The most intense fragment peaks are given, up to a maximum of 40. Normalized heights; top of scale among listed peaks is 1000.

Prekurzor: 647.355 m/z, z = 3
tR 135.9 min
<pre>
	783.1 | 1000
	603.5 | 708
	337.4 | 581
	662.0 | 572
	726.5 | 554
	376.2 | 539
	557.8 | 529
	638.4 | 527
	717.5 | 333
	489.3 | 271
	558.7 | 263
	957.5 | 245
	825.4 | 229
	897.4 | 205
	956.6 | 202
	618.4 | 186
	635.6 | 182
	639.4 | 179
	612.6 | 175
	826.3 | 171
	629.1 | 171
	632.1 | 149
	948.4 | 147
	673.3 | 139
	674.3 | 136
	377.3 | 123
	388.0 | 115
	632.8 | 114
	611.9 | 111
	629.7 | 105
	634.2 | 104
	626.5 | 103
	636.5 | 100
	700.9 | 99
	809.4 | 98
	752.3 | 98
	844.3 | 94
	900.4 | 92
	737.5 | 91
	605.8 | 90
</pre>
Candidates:
#1 (+229.16)-DEELFC(+57.02)TVVELK(+229.16) - very high
Modifications: a TMT 6/10/11-plex tag on the N-terminus, carbamidomethylation on C6 and a TMT 6/10/11-plex tag on K12
Formula: C81[13C]8H144N16[15N]2O27S
Monoisotopic mass: 1939.0378 Da
Matched intensity: 45%
Bond coverage: 4 of 11
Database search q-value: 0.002
Precursor neutral mass: 1939.043 Da
Order not fixed by the main ion series: D1-V8
Annotated peaks: 376.2 (y1), 377.3 (y1+i), 489.3 (y2), 603.5 (b3 or b8-18(2+)), 612.6 (b8(2+)), 618.4 (y3), 662.0 (b9(2+)), 717.5 (y4), 726.5 (b10(2+)), 783.1 (b11(2+))

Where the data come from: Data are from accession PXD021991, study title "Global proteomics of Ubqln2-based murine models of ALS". The study covers Homo sapiens and Mus musculus. The sample: material: hippocampus; tmt channels: Ubqln2 knockout and wild type littermates mixed; method: TMT10-plex SPS-MS3, Orbitrap Fusion; fraction: 2. Protease used: trypsin. The fragments were produced by CID. Fragment masses are of low resolution, good to about 0.5 m/z.